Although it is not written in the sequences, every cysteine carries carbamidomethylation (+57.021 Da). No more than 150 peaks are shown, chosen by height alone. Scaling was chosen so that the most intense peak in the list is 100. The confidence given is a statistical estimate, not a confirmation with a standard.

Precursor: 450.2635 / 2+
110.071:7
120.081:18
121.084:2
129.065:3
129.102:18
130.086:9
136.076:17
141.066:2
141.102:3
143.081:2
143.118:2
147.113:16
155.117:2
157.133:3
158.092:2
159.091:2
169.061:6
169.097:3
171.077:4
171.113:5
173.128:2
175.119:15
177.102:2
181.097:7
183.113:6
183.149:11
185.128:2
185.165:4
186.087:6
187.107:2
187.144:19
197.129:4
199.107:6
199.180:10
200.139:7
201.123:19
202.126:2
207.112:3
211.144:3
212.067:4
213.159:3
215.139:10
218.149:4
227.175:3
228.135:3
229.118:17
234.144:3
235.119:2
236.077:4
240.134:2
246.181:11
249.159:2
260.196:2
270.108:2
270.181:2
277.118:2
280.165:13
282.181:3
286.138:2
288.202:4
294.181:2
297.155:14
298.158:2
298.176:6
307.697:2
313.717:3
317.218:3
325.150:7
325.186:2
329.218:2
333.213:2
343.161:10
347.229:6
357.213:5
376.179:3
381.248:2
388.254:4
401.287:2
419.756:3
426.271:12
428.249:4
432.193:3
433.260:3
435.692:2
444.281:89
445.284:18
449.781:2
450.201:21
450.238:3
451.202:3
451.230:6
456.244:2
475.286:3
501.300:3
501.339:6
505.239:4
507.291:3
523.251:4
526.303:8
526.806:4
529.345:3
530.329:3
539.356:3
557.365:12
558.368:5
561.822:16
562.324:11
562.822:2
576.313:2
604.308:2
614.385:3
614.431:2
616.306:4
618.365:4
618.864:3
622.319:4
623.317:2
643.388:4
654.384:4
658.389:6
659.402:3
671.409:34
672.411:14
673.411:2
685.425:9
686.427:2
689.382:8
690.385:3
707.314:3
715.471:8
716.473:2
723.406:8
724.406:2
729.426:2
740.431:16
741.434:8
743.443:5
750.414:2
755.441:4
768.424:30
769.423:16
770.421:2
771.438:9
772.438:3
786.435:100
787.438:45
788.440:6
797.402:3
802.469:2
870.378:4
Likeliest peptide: IS[Formyl]NLPTVK - good
PTMs: formylation on S2
Chemical formula: C40H70N10O13
Calculated monoisotopic mass: 898.5124 Da
Backbone bonds with an ion: 7 of 7
Neutral mass: 898.512 Da
Residues the ladder does not order: none
Explained peaks:
147.113  y1
246.181  y2
347.229  y3
444.281  y4
557.365  y5
671.409  y6
786.435  y7
229.118  b2
343.161  b3
456.244  b4
129.102  y1-H2O
130.086  y1-NH3
329.218  y3-H2O
426.271  y4-H2O
539.356  y5-H2O
270.181  y5-H2O^2
654.384  y6-NH3
768.424  y7-H2O
325.150  b3-H2O
201.123  a2
428.249  a4
171.113  int. PT-CO
181.097  int. PT-H2O
183.149  int. LP-CO
199.107  int. PT
200.139  int. NL-CO
211.144  int. LP
228.135  int. NL
280.165  int. PTV-H2O
298.176  int. PTV
325.186  int. NLP
202.126  a2+i
445.284  y4+i
558.368  y5+i
672.411  y6+i
673.411  y6+2i
769.423  y7-H2O+i
770.421  y7-H2O+2i
787.438  y7+i
788.440  y7+2i

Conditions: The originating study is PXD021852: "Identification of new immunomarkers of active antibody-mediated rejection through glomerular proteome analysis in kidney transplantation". Origin (species): Homo sapiens. Experimental condition: material: laser-microdissected glomeruli from FFPE kidney allograft biopsy. Peptides were produced with trypsin as the protease. The instrument in this experiment was Orbitrap Fusion Lumos.